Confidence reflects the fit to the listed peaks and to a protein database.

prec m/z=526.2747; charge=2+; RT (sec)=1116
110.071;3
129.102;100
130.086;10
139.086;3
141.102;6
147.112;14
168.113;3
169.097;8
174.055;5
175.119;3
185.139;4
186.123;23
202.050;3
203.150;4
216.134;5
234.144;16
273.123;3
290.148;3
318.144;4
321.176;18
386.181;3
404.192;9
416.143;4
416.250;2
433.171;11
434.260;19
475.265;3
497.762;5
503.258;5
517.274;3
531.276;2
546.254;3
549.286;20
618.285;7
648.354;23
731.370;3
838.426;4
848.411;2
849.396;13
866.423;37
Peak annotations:
m/z 129.102: y1-H2O
m/z 130.086: y1-NH3
m/z 147.112: y1
m/z 168.113: b2-H2O
m/z 169.097: b2-NH3
m/z 186.123: b2
m/z 216.134: y2-H2O
m/z 234.144: y2
m/z 290.148: W(+31.99)V-CO internal
m/z 318.144: W(+31.99)V internal
m/z 321.176: y3
m/z 386.181: b3-H2O
m/z 404.192: b3
m/z 416.250: y4-H2O
m/z 433.171: W(+31.99)VD internal
m/z 434.260: y4
m/z 475.265: a4
m/z 497.762: y8++
m/z 503.258: b4
m/z 531.276: y5-H2O
m/z 546.254: W(+31.99)VDL internal
m/z 549.286: y5
m/z 618.285: b5
m/z 648.354: y6
m/z 731.370: b6
m/z 848.411: y7-H2O
m/z 849.396: y7-NH3
m/z 866.423: y7
Proposed sequence: GKW(+31.99)VDLSSK (90%)
Molecular formula: C46H74N12O16
Explained intensity: 90%
Organism: Homo sapiens

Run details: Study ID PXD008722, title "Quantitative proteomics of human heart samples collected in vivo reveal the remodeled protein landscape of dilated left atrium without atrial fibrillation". Source species: Homo sapiens. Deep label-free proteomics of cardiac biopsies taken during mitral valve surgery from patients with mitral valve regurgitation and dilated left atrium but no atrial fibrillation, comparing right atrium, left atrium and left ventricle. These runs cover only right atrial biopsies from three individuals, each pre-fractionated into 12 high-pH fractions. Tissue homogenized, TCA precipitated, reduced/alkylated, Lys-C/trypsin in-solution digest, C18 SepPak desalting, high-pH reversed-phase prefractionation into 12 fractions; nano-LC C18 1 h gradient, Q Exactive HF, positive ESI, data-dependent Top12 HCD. Experimental condition: material: right atrium biopsy; clinical group: mitral valve regurgitation; fraction: 2. The sample was digested using trypsin. For these spectra the fragmentation method was HCD.